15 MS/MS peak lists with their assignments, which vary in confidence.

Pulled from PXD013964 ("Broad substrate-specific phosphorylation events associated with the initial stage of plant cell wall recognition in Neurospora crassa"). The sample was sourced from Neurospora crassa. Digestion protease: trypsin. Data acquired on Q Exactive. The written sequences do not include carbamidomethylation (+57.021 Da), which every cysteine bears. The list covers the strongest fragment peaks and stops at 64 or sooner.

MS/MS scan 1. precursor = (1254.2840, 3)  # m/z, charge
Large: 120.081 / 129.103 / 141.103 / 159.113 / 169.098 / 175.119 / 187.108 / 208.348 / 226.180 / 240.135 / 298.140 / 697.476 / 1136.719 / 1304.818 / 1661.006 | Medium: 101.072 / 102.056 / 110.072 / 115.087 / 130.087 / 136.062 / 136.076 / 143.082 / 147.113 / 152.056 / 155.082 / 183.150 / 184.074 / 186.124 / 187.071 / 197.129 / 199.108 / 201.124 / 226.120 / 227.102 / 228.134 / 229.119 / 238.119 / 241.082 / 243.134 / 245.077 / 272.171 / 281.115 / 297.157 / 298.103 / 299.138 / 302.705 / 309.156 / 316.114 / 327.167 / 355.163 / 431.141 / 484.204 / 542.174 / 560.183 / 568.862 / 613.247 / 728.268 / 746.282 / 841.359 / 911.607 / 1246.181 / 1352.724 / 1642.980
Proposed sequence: SVEGEEDIVDVTMGNTGSAKPTAS(+79.97)PAPQTLPALLKR picked at isotope +1 [possible]; else SVEGEEDIVDVT(+79.97)MGNTGSAKPTASPAPQTLPALLKR picked at isotope +1 [unlikely]; else SVEGEEDIVDVTMGNTGS(+79.97)AKPTASPAPQTLPALLKR picked at isotope +1 [unlikely]; else SVEGEEDIVDVTMGNTGSAKPT(+79.97)ASPAPQTLPALLKR picked at isotope +1 [unlikely]
Neutral mass: 3759.830 Da (M+1 peak)
Identified fragments (best match): Imm-Q 101.072, Imm-E 102.056, a2 159.113, b2-H2O 169.098, y1 175.119, b2 187.108, int(APQ) 297.157, int(EGE-H2O) 298.103, b3-H2O 298.140, int(PQT-H2O) 309.156, int(EGE) 316.114, int(PQT) 327.167, b4-H2O 355.163, int(GEED) 431.141, b5-H2O 484.204, y10^2+ 568.862, b6-H2O 613.247, y6 697.476, b7-H2O 728.268, b7 746.282, b8-H2O 841.359, y8 911.607, y10 1136.719, y12 1304.818, y27-H3PO4^2+ 1352.724, y16-H3PO4 1642.980

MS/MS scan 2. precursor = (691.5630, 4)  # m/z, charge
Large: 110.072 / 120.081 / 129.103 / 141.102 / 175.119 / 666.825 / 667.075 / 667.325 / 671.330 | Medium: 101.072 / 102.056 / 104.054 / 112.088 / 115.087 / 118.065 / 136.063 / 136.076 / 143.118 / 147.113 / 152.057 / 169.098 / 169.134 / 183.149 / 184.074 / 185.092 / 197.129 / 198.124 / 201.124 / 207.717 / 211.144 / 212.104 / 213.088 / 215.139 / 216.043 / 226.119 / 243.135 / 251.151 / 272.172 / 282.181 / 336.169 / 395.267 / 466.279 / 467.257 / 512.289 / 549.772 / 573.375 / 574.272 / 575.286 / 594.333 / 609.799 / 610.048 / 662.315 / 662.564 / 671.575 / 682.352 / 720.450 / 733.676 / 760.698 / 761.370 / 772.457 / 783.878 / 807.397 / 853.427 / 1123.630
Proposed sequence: LDRPAEMERPGGS(+79.97)RDGSYNQPPPR picked at isotope +1 [unlikely]; else LDRPAEMERPGGSRDGS(+79.97)YNQPPPR picked at isotope +1 [unlikely]; else LDRPAEMERPGGSRDGSY(+79.97)NQPPPR picked at isotope +1 [unlikely]; else LDRPAEMERPGGS(+79.97)RDGSYN(+0.98)QPPPR [unlikely]
Neutral mass: 2762.223 Da (M+1 peak)
Identified fragments (best match): Imm-Q 101.072, Imm-E 102.056, Imm-M 104.054, Imm-R-NH3 112.088, Imm-Y 136.076, y1 175.119, a2 201.124, y2 272.172, y4 466.279, b9^2+ 549.772, y5 594.333, precursor-H3PO4^4+ 666.825, precursor-H3PO4^4+ iso1 667.075, precursor-H3PO4^4+ iso2 667.325, b6 682.352, y15-H3PO4^2+ 783.878

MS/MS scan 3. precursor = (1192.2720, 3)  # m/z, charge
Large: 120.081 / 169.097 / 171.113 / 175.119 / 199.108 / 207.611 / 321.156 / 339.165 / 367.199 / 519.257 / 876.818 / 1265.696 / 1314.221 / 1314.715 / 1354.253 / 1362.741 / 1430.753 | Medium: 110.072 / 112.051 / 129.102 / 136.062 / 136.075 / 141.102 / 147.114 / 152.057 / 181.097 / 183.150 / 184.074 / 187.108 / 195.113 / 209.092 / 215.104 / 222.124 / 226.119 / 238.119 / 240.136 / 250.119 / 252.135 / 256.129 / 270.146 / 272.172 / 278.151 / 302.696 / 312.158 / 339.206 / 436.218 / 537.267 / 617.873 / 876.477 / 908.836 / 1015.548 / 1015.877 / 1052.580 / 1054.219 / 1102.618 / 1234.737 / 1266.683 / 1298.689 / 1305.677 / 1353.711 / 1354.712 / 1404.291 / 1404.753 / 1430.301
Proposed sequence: DVPT(+79.97)PASTPPPTEVPETLVQSDNRPRPLVSPAK picked at isotope +2 [possible]; else DVPTPAST(+79.97)PPPTEVPETLVQSDNRPRPLVSPAK picked at isotope +2 [unlikely]; else DVPTPAS(+79.97)TPPPTEVPETLVQSDNRPRPLVSPAK picked at isotope +2 [unlikely]
Species: Neurospora crassa
Neutral mass: 3573.794 Da (M+2 peak)
Identified fragments (best match): y1-H2O 129.102, y1 147.114, a2 187.108, b2 215.104, int(PAS-H2O) 238.119, int(PAS) 256.129, b3 312.158, y11^2+ 617.873, y19^2+ 1052.580, y11 1234.737, y23^2+ 1265.696, y24^2+ 1314.221, y24^2+ iso1 1314.715, y25-NH3^2+ 1354.253, y25^2+ 1362.741, y26-NH3^2+ 1404.753

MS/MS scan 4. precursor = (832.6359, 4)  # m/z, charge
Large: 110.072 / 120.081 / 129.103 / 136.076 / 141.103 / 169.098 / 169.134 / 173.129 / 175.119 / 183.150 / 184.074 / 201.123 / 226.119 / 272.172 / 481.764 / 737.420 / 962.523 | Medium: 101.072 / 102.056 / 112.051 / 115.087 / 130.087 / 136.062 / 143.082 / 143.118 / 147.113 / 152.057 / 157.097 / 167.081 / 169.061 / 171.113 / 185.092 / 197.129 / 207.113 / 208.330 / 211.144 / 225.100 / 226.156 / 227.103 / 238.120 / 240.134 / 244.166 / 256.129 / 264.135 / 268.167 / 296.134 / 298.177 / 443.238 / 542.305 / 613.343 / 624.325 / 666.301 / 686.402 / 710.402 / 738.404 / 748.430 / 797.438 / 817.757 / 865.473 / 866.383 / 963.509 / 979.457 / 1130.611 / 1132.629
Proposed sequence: SHAGQNAAELPNS(+79.97)PQHDTYVPAPQLSQHPR [possible]; else SHAGQNAAELPNSPQHDT(+79.97)YVPAPQLSQHPR [unlikely]; else SHAGQNAAELPNSPQHDTY(+79.97)VPAPQLSQHPR [unlikely]
Species: Neurospora crassa
Neutral mass: 3326.514 Da
Identified fragments (best match): Imm-Q 101.072, Imm-E 102.056, Imm-H 110.072, Imm-Y 136.076, y1 175.119, b2 225.100, int(VPA) 268.167, y2 272.172, b3 296.134, y8^2+ 481.764, y5 624.325, b7 666.301, y6 737.420, y13-H2O^2+ 738.404, y7 865.473, b9 866.383, y8 962.523, b10 979.457, y10 1130.611

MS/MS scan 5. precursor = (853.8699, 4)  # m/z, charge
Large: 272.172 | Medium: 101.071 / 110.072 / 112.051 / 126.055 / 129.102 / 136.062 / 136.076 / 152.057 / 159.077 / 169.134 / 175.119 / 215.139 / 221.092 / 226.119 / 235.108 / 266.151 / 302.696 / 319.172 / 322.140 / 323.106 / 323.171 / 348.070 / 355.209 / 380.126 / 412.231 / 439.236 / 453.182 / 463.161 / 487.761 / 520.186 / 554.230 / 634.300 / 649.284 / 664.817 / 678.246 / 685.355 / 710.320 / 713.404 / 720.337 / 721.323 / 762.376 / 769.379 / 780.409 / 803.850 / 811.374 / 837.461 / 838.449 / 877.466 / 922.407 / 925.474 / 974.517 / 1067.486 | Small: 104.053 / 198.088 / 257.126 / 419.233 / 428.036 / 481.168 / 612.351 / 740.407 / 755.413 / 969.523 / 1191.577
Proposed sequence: no reliable match
Neutral mass: 3411.450 Da

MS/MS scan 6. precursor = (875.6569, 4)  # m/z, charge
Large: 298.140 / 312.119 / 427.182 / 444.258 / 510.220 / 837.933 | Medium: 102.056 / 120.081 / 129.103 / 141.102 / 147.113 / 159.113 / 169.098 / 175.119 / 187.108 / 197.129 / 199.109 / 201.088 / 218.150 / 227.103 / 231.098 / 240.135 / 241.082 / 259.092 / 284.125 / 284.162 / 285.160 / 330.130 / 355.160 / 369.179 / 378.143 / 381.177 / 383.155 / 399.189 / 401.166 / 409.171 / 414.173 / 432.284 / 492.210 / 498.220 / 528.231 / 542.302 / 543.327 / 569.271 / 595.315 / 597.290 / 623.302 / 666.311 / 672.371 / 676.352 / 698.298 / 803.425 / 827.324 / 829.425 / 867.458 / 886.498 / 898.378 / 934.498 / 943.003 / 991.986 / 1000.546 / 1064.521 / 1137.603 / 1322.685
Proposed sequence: EEAAPAEEAVS(+79.97)VAPEAETTSEAETTLKEDTLAK picked at isotope +2 [possible]; else EEAAPAEEAVSVAPEAETTS(+79.97)EAETTLKEDTLAK picked at isotope +2 [unlikely]; else EEAAPAEEAVSVAPEAETTSEAETT(+79.97)LKEDTLAK picked at isotope +2 [unlikely]; else EEAAPAEEAVSVAPEAETTSEAET(+79.97)TLKEDTLAK picked at isotope +2 [unlikely]
Neutral mass: 3498.598 Da (M+2 peak)
Identified fragments (best match): a1 102.056, y1-H2O 129.103, y1 147.113, y2 218.150, a2 231.098, int(AAP) 240.135, b2-H2O 241.082, b2 259.092, int(PAE) 298.140, b3-H2O 312.119, b3 330.130, int(EAAP) 369.179, b4-H2O 383.155, b4 401.166, int(PAEE) 427.182, y4 432.284, b5 498.220, int(PEAET) 528.231, int(PAEEAV) 597.290, y6 676.352, b7 698.298, b9 898.378

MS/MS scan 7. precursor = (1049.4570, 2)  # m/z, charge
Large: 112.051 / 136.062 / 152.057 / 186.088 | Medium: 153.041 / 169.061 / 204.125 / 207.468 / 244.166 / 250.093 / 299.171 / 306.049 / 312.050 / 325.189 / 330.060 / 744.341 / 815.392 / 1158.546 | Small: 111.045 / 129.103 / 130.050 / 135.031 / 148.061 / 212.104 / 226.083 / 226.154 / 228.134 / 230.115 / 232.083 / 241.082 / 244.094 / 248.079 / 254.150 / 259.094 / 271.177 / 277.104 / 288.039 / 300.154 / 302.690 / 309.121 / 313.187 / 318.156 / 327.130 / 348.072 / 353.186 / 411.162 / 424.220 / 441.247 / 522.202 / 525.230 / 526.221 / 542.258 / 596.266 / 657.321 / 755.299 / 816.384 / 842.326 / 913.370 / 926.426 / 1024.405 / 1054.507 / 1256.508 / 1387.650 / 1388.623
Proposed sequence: ANLADGATQSQQASSEQS(+79.97)PK [confident]
Monoisotopic mass: 2096.9012 Da
Species: Neurospora crassa
Neutral mass: 2096.899 Da
Termini: one end was not made by the enzyme
Identified fragments: y1-H2O 129.103, b2-NH3 169.061, b2 186.088, int(GAT-H2O) 212.104, y2-H2O 226.154, int(GAT) 230.115, int(ADG) 244.094, y2 244.166, a3 271.177, b3 299.171, int(LAD) 300.154, y3-H3PO4 313.187, b4-NH3 353.186, y3 411.162, y4-H3PO4 441.247, y4-NH3 522.202, b6-NH3 525.230, b6 542.258, b7-NH3 596.266, y6-H3PO4 657.321, y6 755.299, y8-H3PO4 815.392, y7 842.326, y8 913.370, y9-NH3 1024.405, y11-H3PO4 1158.546, y11 1256.508, y13-H3PO4 1387.650

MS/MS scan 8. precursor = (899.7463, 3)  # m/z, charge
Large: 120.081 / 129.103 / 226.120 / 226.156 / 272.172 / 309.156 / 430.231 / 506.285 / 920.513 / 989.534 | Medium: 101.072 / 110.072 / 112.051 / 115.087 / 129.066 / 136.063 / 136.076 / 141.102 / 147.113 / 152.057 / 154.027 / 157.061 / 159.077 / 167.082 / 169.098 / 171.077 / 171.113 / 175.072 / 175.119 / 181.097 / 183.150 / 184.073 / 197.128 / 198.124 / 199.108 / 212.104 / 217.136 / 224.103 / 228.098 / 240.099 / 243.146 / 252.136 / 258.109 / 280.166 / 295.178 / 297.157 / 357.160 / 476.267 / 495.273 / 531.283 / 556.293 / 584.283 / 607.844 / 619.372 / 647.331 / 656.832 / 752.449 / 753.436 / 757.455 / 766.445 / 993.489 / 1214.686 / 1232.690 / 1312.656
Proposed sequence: SST(+79.97)PQMGGISGTSIPKS(+79.97)PGFLPHPR picked at isotope +1 [possible]; else SSTPQMGGISGTS(+79.97)IPKS(+79.97)PGFLPHPR picked at isotope +1 [unlikely]; else SSTPQMGGIS(+79.97)GTSIPKS(+79.97)PGFLPHPR picked at isotope +1 [unlikely]; else SSTPQMGGISGT(+79.97)SIPKS(+79.97)PGFLPHPR picked at isotope +1 [unlikely]
Neutral mass: 2696.217 Da (M+1 peak)
Identified fragments (best match): Imm-Q 101.072, Imm-H 110.072, Imm-F 120.081, b2-H2O 157.061, b2 175.072, y1 175.119, b3-H3PO4 258.109, y2 272.172, int(PQM) 357.160, y9-H3PO4^2+ 495.273, y4 506.285, y11-H3PO4^2+ 607.844, y5 619.372, y11^2+ 656.832, y6 766.445, y8 920.513, y9-H3PO4 989.534, y11-H3PO4 1214.686, y11 1312.656

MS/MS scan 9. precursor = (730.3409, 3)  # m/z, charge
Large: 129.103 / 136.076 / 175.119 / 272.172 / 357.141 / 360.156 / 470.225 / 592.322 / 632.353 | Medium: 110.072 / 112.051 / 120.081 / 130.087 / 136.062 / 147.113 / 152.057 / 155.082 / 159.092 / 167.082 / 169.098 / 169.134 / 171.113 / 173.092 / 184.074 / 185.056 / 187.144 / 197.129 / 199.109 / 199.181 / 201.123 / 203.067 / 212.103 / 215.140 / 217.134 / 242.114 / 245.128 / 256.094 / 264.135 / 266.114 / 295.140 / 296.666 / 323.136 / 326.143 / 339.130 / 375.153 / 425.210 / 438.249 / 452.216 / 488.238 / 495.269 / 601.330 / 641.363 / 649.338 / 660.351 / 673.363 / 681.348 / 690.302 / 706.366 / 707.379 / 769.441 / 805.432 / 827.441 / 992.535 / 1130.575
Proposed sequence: DSATLIPFDPNNVNPGPPS(+79.97)R picked at isotope +1 [confident]
Monoisotopic mass: 2186.9998 Da
Species: Neurospora crassa
Neutral mass: 2188.001 Da (M+1 peak)
Identified fragments: Imm-F 120.081, y1 175.119, b2-H2O 185.056, b2 203.067, b3-H2O 256.094, y6-H3PO4^2+ 296.666, b4-H2O 357.141, int(PFD) 360.156, b4 375.153, y4-H3PO4 438.249, y8^2+ 452.216, b5-H2O 470.225, b5 488.238, y5-H3PO4 495.269, y6-H3PO4 592.322, b6 601.330, y6 690.302, y7-H3PO4 706.366, y8-H3PO4 805.432, b8-H2O 827.441, y11-H3PO4 1130.575

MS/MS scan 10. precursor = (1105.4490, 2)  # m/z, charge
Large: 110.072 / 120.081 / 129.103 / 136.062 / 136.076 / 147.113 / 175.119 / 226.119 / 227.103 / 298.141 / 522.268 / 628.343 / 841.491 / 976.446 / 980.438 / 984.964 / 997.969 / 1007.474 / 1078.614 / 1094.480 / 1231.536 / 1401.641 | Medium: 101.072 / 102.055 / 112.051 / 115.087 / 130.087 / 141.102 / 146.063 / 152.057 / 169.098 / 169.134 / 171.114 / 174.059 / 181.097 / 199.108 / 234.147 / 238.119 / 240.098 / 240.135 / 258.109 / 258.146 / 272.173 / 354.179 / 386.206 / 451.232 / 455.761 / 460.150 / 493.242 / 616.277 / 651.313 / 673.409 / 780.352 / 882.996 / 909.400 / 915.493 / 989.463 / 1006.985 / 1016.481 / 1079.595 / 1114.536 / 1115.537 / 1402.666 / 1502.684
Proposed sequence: ASST(+79.97)S(+79.97)LTGLHNAEEEAFER picked at isotope +1 [unlikely]; else ASS(+79.97)T(+79.97)SLTGLHNAEEEAFER picked at isotope +1 [unlikely]; else AS(+79.97)ST(+79.97)SLTGLHNAEEEAFER picked at isotope +1 [unlikely]; else AS(+79.97)STS(+79.97)LTGLHNAEEEAFER picked at isotope +1 [unlikely]
Neutral mass: 2208.883 Da (M+1 peak)
Identified fragments (best match): Imm-E 102.055, Imm-H 110.072, Imm-F 120.081, y1 175.119, y3 451.232, y4 522.268, y10^2+ 616.277, y5 651.313, y6 780.352, y7 909.400, y8 980.438, y9 1094.480, y10 1231.536, y12 1401.641, y13 1502.684

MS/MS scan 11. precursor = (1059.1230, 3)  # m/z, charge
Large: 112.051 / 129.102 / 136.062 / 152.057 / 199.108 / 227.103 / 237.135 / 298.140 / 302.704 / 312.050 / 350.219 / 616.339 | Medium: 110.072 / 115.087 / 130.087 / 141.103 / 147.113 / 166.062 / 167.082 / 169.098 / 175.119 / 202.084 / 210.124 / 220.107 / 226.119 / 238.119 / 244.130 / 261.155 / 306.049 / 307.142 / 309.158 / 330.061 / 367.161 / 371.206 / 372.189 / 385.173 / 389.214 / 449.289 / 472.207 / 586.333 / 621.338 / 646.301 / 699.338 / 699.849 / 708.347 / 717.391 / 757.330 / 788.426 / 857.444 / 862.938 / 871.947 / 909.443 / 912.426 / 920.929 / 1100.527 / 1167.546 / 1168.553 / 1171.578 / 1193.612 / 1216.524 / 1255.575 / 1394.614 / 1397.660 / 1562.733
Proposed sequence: VHLVGDSNSNSGSAS(+79.97)PAPEAS(+79.97)SSSATGGIQNK picked at isotope +2 [unlikely]; else VHLVGDSNSNSGSAS(+79.97)PAPEASSSS(+79.97)ATGGIQNK picked at isotope +2 [unlikely]; else VHLVGDSNSNSGSAS(+79.97)PAPEASS(+79.97)SSATGGIQNK picked at isotope +2 [unlikely]; else VHLVGDSNSNSGSAS(+79.97)PAPEASSS(+79.97)SATGGIQNK picked at isotope +2 [unlikely]
Neutral mass: 3174.347 Da (M+2 peak)
Identified fragments (best match): Imm-H 110.072, y1-H2O 129.102, y1-NH3 130.087, y1 147.113, b2 237.135, y2-NH3 244.130, y2 261.155, int(APE) 298.140, b3 350.219, y3-H2O 371.206, y3-NH3 372.189, y3 389.214, b4 449.289, y6 616.339, b6 621.338, y15-H3PO4^2+ 708.347, y7 717.391, y15^2+ 757.330, y8 788.426, y9-H2O 857.444, b9 909.443, b12 1167.546, b12 iso1 1168.553, y12 1216.524, b17-H3PO4 1562.733

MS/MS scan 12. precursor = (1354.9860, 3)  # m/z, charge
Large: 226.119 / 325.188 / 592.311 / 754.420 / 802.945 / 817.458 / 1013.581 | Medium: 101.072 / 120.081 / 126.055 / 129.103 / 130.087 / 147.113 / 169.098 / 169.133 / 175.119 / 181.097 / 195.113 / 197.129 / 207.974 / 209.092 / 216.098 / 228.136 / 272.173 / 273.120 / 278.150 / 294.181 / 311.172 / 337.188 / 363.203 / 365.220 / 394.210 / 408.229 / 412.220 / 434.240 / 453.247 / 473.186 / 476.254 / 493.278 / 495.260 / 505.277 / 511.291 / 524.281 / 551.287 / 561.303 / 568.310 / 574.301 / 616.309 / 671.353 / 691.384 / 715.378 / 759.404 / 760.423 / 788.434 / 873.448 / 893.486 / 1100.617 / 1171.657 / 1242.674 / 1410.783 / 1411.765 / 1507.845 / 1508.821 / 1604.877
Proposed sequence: SMSGQSFDDVFGPSLNVPVQS(+79.97)PTPPPAAASPVPQVQAFK picked at isotope +1 [unlikely]; else SMS(+79.97)GQSFDDVFGPSLNVPVQSPTPPPAAASPVPQVQAFK picked at isotope +1 [unlikely]; else SMSGQS(+79.97)FDDVFGPSLNVPVQSPTPPPAAASPVPQVQAFK picked at isotope +1 [unlikely]; else S(+79.97)MSGQSFDDVFGPSLNVPVQSPTPPPAAASPVPQVQAFK picked at isotope +1 [unlikely]
Neutral mass: 4061.936 Da (M+1 peak)
Identified fragments (best match): Imm-Q 101.072, Imm-F 120.081, y1-H2O 129.103, y1-NH3 130.087, y1 147.113, int(PA) 169.098, int(VP-CO) 169.133, int(PP) 195.113, int(VP) 197.129, int(QS) 216.098, int(PQ) 226.119, int(LN) 228.136, int(SGQ) 273.120, y2 294.181, int(NVP) 311.172, int(PVQ) 325.188, int(PPAA) 337.188, int(PPPA) 363.203, y3 365.220, int(PSLN) 412.220, int(PPPAA) 434.240, int(PQVQ) 453.247, b5-H2O 473.186, y4-NH3 476.254, y4 493.278, int(PPAAAS) 495.260, int(PPPAAA) 505.277, int(PSLNV) 511.291, int(PQVQA) 524.281, int(PTPPPA) 561.303, int(PQVQAF) 671.353, y15^2+ 754.420, y16^2+ 802.945, y7 817.458, y18-NH3^2+ 893.486, y9 1013.581, y10 1100.617, y11 1171.657, y12 1242.674, y14 1410.783, y15 1507.845, y16 1604.877

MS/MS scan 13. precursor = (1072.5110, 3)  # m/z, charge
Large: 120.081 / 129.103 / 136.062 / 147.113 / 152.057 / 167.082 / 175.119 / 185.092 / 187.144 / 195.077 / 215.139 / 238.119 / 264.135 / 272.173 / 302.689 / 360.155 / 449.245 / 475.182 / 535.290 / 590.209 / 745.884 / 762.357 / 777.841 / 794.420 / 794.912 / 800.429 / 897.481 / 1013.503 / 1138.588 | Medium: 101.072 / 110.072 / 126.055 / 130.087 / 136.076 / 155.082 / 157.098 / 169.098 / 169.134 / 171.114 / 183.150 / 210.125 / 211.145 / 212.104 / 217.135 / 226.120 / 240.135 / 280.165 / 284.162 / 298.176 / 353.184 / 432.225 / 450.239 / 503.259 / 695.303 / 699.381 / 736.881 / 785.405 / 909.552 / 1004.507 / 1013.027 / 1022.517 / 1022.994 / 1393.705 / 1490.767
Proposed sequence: TLSSPFDDDIPSIAS(+79.97)PPPGTPGSPPTVNVDR picked at isotope +2 [unlikely]; else TLSSPFDDDIPS(+79.97)IASPPPGTPGSPPTVNVDR picked at isotope +2 [unlikely]; else TLSS(+79.97)PFDDDIPSIASPPPGTPGSPPTVNVDR picked at isotope +2 [unlikely]; else TLS(+79.97)SPFDDDIPSIASPPPGTPGSPPTVNVDR picked at isotope +2 [unlikely]
Species: Neurospora crassa
Neutral mass: 3214.511 Da (M+2 peak)
Identified fragments (best match): Imm-F 120.081, int(PG) 155.082, int(SP-CO) 157.098, int(SP-H2O) 167.082, y1 175.119, int(IP-CO) 183.150, int(SP) 185.092, a2 187.144, int(IP) 211.145, b2 215.139, int(IPS-H2O) 280.165, b3-H2O 284.162, int(IPS) 298.176, int(PPGT) 353.184, int(PFD) 360.155, y8^2+ 449.245, int(PPPGT) 450.239, int(PFDD) 475.182, y4 503.259, int(PFDDD) 590.209, y15-H2O^2+ 736.881, y15^2+ 745.884, y16-H2O^2+ 785.405, y16^2+ 794.420, y7 800.429, y8 897.481, y21-H3PO4^2+ 1013.027, y20^2+ 1013.503, y11 1138.588, y14 1393.705, y15 1490.767

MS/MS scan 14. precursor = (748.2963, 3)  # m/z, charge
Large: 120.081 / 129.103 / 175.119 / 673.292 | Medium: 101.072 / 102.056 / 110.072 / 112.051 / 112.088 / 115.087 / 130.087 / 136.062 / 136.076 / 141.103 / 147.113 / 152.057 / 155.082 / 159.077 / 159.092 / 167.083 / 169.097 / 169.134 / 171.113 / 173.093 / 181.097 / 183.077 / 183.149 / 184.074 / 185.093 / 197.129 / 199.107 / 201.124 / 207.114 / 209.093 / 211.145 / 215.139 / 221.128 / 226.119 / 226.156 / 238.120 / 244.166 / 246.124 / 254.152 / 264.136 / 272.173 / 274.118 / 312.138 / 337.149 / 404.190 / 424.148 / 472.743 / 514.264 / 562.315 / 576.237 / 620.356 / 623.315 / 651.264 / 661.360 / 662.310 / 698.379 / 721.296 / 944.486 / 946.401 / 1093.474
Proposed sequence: APSNIS(+79.97)APMTFGS(+79.97)FPGDNDR picked at isotope +2 [possible]; else APS(+79.97)NISAPMTFGS(+79.97)FPGDNDR picked at isotope +2 [unlikely]; else APSNISAPMT(+79.97)FGS(+79.97)FPGDNDR picked at isotope +2 [unlikely]
Species: Neurospora crassa
Neutral mass: 2241.867 Da (M+2 peak)
Identified fragments (best match): Imm-R-NH3 112.088, Imm-F 120.081, a2 141.103, b2 169.097, y1 175.119, b3-H2O 238.120, y6^2+ 337.149, y3 404.190, y5 576.237, b7-H3PO4 623.315, y6 673.292, b7 721.296, y9-H3PO4 946.401, y10-H3PO4 1093.474

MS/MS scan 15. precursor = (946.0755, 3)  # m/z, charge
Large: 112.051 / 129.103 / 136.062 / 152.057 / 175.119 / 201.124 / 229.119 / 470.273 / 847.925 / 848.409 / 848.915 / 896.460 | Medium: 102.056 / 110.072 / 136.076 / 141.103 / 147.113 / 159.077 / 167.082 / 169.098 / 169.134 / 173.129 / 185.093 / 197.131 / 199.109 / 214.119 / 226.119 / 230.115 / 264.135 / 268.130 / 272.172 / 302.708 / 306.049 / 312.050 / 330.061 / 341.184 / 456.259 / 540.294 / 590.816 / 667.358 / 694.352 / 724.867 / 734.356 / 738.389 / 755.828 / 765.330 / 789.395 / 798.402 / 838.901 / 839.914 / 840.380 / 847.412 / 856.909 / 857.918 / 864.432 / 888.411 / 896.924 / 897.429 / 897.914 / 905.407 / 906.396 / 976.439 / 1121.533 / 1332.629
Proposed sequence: VETPS(+79.97)PSISRTST(+79.97)PASTAGGGSYSSYK picked at isotope +1 [unlikely]; else VET(+79.97)PS(+79.97)PSISRTSTPASTAGGGSYSSYK picked at isotope +1 [unlikely]; else VET(+79.97)PSPSISRTST(+79.97)PASTAGGGSYSSYK picked at isotope +1 [unlikely]
Neutral mass: 2835.205 Da (M+1 peak)
Identified fragments (best match): Imm-E 102.056, y1-H2O 129.103, Imm-Y 136.076, y1 147.113, y3^2+ 199.109, a2 201.124, b2 229.119, y9 905.407, y10 976.439, y14 1332.629